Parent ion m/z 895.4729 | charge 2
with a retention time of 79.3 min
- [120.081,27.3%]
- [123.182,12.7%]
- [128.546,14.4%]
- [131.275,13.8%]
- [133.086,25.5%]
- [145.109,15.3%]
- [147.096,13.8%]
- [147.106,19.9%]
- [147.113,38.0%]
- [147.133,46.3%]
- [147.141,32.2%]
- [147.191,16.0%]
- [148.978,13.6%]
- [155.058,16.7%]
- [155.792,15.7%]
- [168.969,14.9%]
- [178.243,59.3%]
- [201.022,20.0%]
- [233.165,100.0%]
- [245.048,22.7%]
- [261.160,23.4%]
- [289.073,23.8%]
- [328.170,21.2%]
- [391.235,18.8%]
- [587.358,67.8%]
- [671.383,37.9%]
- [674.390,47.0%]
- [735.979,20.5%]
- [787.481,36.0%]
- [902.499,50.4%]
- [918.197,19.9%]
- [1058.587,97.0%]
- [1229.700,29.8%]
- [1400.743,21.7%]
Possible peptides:
1) FIEGDGIGVDISPVMIK, confident
Modified residues: none; Elemental formula: C81H132N18O25S; Calculated mass: 1788.9332 Da; Intensity explained: 52%; Peptide ends: one end was not made by the enzyme; Order not shown by the fragments: F1-I2, G4-I7, G8-V9, P13-V14, M15-I16
Fragment ions:
- [120.081,27.3%] = imm(F)
- [123.182,12.7%] = none
- [128.546,14.4%] = none
- [131.275,13.8%] = none
- [133.086,25.5%] = none
- [145.109,15.3%] = none
- [147.096,13.8%] = none
- [147.106,19.9%] = none
- [147.113,38.0%] = y1
- [147.133,46.3%] = none
- [147.141,32.2%] = none
- [147.191,16.0%] = none
- [148.978,13.6%] = none
- [155.058,16.7%] = none
- [155.792,15.7%] = none
- [168.969,14.9%] = none
- [178.243,59.3%] = none
- [201.022,20.0%] = none
- [233.165,100.0%] = a2
- [245.048,22.7%] = none
- [261.160,23.4%] = b2
- [289.073,23.8%] = none
- [328.170,21.2%] = internal-PVM
- [391.235,18.8%] = y3
- [587.358,67.8%] = y5
- [671.383,37.9%] = none
- [674.390,47.0%] = y6
- [735.979,20.5%] = none
- [787.481,36.0%] = y7
- [902.499,50.4%] = y8
- [918.197,19.9%] = none
- [1058.587,97.0%] = y10
- [1229.700,29.8%] = none
- [1400.743,21.7%] = y14

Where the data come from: Proteolysis was carried out with trypsin.